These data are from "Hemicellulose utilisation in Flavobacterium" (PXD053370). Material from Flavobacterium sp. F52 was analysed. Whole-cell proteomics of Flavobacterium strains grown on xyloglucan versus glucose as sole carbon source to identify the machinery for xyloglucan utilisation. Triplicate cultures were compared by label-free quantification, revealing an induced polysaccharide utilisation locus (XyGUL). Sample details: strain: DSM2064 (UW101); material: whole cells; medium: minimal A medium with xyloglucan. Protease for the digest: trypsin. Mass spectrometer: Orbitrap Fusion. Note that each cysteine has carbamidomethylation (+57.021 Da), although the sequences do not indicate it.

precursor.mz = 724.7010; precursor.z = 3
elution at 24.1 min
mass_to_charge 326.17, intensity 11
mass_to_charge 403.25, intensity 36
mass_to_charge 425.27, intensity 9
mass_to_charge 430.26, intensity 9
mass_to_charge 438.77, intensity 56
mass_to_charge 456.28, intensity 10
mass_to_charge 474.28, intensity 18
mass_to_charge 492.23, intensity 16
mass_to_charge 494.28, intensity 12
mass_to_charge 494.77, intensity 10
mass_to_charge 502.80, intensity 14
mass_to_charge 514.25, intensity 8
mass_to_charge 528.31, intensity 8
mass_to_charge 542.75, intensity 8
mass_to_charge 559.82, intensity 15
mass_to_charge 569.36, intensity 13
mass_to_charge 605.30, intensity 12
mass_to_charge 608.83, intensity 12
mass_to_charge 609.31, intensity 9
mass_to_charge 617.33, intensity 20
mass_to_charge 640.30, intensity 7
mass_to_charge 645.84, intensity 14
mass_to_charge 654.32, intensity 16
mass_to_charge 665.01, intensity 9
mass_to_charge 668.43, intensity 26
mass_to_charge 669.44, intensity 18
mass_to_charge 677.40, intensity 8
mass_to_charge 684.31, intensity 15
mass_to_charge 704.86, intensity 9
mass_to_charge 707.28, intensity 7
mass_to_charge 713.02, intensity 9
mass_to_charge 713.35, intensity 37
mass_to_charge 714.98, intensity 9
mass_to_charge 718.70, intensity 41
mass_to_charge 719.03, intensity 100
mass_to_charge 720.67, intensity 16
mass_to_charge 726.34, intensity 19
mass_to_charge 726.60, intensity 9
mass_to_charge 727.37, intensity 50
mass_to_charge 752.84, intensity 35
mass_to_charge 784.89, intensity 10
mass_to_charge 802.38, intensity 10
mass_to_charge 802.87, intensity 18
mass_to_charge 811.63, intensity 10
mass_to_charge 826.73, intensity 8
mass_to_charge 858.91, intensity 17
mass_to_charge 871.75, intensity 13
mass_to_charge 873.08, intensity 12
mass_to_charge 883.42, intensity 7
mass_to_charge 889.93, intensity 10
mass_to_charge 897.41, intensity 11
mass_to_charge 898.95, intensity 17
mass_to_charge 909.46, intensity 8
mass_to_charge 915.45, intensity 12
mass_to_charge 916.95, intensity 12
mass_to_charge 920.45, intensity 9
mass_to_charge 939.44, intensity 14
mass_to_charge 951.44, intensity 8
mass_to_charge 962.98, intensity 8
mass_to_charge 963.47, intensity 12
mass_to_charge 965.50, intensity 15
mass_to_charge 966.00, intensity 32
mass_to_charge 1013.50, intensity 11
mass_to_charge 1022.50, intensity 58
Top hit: KDVLIVHAAGNDGYNIDETK
P(correct): 0.99
Modified residues: none
Theoretical neutral mass: 2171.0859 Da
Precursor mass error: -2.2 ppm
Matched intensity: 64%
Backbone bonds with an ion: 17 of 19
Protein match: Peptidase S8/S53 subtilisin kexin sedolisin (NU08_0788, A0A444W2W2)
Residues: 373-392
Neutral mass: 2171.081 Da
Residues whose order the peaks leave open: D2-V3, D17-E18
Ion assignments: {"326.17": "b3-NH3", "403.25": "b7²⁺", "430.26": "b8-NH3²⁺", "438.77": "b8²⁺", "456.28": "b4", "474.28": "b9²⁺", "492.23": "y4", "494.28": "b10-NH3²⁺", "502.80": "b10²⁺", "559.82": "b11²⁺", "569.36": "b5", "605.30": "y5", "608.83": "b12-NH3²⁺", "617.33": "b12²⁺", "645.84": "b13²⁺", "668.43": "b6", "684.31": "y13²⁺", "718.70": "precursor-H2O³⁺", "719.03": "precursor-NH3³⁺", "727.37": "b14²⁺", "752.84": "y14²⁺", "802.38": "y15²⁺", "802.87": "y15²⁺ isotope", "858.91": "y16²⁺", "889.93": "b17-NH3²⁺", "915.45": "y17²⁺", "939.44": "y8", "962.98": "b18²⁺", "963.47": "b18²⁺ isotope", "1013.50": "b19²⁺", "1022.50": "y19²⁺"}